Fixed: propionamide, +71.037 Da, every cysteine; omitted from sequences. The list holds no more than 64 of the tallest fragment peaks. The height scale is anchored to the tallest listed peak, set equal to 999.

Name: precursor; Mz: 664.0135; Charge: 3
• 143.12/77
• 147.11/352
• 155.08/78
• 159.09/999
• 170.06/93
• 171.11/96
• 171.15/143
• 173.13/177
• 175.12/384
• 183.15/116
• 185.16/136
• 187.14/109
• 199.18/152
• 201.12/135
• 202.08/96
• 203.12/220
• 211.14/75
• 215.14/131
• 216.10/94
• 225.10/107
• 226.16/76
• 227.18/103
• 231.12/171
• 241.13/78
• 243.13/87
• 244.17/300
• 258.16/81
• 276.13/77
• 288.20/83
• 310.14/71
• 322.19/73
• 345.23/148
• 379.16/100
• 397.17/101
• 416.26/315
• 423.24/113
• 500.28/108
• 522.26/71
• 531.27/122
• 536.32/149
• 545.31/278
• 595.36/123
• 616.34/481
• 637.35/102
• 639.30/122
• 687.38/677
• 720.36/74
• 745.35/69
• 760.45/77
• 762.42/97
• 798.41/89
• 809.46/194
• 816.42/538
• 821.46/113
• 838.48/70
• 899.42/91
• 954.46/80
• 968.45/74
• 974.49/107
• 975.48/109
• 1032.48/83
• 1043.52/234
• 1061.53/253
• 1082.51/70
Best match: TLAHLEPPDSLEAAEAGIR - 0.99
PTMs: none; Molecular formula: C86H140N24O30; Cleavages seen: 13 of 18; Organism: Homo sapiens; Peptide ends: one end was not made by the enzyme
Labelled peaks: 143.12 -> GI-CO internal, 171.11 -> GI internal, 173.13 -> SL-CO internal, 175.12 -> y1, 187.14 -> a2, 201.12 -> SL internal, 215.14 -> b2, 243.13 -> LE internal, 288.20 -> y2, 310.14 -> PPD internal, 322.19 -> LAH internal, 345.23 -> y3, 397.17 -> PPDS internal, 416.26 -> y4, 423.24 -> b4, 522.26 -> b10-H2O²⁺, 531.27 -> b10²⁺, 536.32 -> b5, 545.31 -> y5, 616.34 -> y6, 639.30 -> PPDSLE internal, 687.38 -> y7, 798.41 -> y8-H2O, 816.42 -> y8, 974.49 -> b9, 1043.52 -> b10-H2O, 1061.53 -> b10

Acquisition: The sample under study is from Homo sapiens. Recorded for this sample: material: cerebral thrombus; clinical group: acute ischemic stroke with large vessel occlusion; treatment: mechanical thrombectomy; extract: gel portion 130-40 kDa, in-gel tryptic digest. Protease: trypsin. Instrument: Q Exactive (fragmentation by HCD).